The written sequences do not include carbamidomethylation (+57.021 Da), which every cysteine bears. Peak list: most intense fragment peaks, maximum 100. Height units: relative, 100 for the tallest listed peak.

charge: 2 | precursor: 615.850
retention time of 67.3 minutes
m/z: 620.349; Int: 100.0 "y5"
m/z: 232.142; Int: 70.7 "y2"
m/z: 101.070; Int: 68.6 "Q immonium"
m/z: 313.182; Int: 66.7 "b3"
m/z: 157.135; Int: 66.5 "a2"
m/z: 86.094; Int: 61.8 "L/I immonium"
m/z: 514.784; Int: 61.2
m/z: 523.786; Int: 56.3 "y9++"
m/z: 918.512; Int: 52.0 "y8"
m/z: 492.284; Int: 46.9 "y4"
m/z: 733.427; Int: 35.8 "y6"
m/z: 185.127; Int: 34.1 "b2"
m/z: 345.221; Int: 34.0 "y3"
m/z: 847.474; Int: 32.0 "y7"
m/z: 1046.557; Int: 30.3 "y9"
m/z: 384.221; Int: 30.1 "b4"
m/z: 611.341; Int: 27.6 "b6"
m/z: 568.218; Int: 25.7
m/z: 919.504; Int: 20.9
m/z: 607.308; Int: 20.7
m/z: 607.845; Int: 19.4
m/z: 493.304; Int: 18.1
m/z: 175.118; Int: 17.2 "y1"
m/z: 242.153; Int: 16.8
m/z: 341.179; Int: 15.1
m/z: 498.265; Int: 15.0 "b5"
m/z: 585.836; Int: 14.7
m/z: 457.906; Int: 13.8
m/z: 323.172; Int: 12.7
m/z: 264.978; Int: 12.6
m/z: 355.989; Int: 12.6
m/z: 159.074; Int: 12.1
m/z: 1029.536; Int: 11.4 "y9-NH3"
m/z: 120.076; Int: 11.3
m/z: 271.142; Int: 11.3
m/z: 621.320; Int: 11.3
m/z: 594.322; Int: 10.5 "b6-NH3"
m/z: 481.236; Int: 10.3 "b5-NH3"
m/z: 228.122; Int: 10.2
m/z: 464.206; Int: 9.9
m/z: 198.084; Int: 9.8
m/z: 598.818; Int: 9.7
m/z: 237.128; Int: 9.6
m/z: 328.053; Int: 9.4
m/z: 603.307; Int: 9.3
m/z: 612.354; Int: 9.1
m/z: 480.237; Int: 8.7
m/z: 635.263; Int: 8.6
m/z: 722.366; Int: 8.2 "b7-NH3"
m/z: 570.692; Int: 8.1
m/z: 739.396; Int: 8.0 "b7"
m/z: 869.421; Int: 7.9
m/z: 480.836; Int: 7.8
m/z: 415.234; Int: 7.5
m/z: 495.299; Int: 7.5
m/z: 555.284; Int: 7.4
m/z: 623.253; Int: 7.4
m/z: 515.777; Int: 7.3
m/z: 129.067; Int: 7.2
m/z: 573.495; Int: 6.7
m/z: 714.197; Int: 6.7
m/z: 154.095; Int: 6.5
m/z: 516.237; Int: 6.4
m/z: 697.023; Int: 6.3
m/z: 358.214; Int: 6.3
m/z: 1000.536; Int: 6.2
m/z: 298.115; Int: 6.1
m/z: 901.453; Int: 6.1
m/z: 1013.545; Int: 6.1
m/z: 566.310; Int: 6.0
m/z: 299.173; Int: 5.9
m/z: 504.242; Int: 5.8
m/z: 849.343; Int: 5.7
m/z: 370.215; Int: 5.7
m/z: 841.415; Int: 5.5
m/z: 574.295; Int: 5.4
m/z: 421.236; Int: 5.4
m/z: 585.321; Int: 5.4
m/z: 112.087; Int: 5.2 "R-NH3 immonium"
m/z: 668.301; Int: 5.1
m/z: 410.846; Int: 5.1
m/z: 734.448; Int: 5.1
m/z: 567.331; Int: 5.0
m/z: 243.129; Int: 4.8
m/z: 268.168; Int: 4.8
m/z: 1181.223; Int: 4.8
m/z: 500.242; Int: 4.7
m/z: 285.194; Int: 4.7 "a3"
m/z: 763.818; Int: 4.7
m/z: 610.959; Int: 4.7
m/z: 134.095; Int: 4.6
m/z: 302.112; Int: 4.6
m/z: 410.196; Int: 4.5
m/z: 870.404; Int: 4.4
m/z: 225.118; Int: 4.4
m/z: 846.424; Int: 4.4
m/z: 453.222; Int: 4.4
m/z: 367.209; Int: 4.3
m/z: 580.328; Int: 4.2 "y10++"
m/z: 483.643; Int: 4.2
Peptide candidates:
1. ALQANIQFLGR	99%
Elemental formula: C55H91N17O15
Calculated monoisotopic mass: 1229.6881 Da
Explained intensity: 57%
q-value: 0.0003
Source protein: Protein translocase subunit SecY (secY, I3R7N6)
Location: 300-310
Species: Haloferax mediterranei
Stretches of unproven order: none

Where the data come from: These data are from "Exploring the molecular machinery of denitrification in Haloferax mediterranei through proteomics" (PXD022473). Origin (species): Haloferax mediterranei ATCC 33500. Experimental condition: strain: R-4 (ATCC 33500); material: membrane fraction (detergent micelles); genotype: wild type; treatment: anaerobic with 50 mM nitrate (denitrifying); time: 6 days anaerobic incubation; medium: 20% salt water with 0.5% yeast extract; extract: Triton X-100 solubilised membrane proteins; method: reversed-phase peptide LC, positive ESI QTOF, Auto MS/MS. The enzyme used for digestion was trypsin. The technique used to fragment the peptides was CID.